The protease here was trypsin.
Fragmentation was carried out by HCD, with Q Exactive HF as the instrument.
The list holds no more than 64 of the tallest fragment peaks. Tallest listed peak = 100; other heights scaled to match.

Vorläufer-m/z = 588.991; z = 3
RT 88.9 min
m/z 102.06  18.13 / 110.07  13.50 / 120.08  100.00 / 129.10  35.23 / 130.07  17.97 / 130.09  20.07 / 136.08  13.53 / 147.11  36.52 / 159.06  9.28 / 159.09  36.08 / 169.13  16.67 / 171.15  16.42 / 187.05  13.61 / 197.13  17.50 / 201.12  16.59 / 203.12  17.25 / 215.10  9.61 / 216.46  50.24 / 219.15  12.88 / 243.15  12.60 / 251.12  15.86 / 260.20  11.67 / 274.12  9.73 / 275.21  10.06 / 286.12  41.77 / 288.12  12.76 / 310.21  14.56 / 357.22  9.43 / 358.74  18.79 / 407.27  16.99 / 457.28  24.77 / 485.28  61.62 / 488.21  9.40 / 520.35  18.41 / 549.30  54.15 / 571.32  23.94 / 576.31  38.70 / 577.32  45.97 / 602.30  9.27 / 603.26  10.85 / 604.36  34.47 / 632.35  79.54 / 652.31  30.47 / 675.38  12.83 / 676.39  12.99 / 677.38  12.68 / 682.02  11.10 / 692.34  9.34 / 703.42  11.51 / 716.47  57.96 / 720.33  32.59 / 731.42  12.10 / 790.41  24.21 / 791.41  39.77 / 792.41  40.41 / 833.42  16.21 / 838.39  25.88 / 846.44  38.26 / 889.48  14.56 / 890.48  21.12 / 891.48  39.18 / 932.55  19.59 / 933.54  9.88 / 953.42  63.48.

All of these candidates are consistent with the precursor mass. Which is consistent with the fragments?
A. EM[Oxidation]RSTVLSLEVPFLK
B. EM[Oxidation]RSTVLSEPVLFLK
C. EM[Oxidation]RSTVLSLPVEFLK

B
The b and y ions that match come to 6 for A, 10 for B and 6 for C.

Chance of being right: 0.99
Ions assigned:
  102.06 a1
  120.08 imm F
  129.10 y1-H2O
  130.09 y1-NH3
  147.11 y1
  260.20 y2
  310.21 y5(2+)
  358.74 y6(2+)
  407.27 y3
  457.28 int(PVLF)
  520.35 y4
  603.26 b5-H2O
  692.34 a6
  716.47 y6
  720.33 b6
  833.42 b7
  932.55 y8